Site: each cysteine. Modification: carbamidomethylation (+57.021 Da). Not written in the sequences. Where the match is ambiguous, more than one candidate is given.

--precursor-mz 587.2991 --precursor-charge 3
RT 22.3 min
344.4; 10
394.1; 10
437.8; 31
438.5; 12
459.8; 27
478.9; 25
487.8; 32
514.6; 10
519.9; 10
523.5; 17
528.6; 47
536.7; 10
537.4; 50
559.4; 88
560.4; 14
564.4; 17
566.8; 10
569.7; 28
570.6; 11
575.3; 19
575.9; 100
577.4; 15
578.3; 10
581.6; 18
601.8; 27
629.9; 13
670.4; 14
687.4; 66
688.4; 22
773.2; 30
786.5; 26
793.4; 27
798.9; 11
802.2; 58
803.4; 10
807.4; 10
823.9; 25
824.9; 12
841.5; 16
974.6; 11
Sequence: NTSKGTVTGQVQGPEEK, 99%
Mods: none; Share of listed intensity explained: 41%; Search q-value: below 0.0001; Observed mass: 1758.875 Da
Assignments: 559.4 [y5+]; 687.4 [y6+]; 537.4 [b11++]; 487.8 [b10++]; 773.2 [y15++]; 786.5 [y7+]; 478.9 [b10-H2O++]; 581.6 [prec-H2O+++]; 670.4 [b7-H2O+ or y6-NH3+]; 560.4 [y5+ isotope]; 629.9 [b13++]; 974.6 [b10+]; 807.4 [b16++]; 344.4 [y6++]

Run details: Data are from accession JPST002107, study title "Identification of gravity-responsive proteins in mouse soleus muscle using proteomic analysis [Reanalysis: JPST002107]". The material is from Mus musculus. Experimental condition: strain: C57BL/6J; material: soleus muscle; treatment: hypergravity. The proteins were cleaved with trypsin. Analysis was carried out on LTQ Orbitrap Elite. Expect fragment mass errors of up to 0.5 m/z.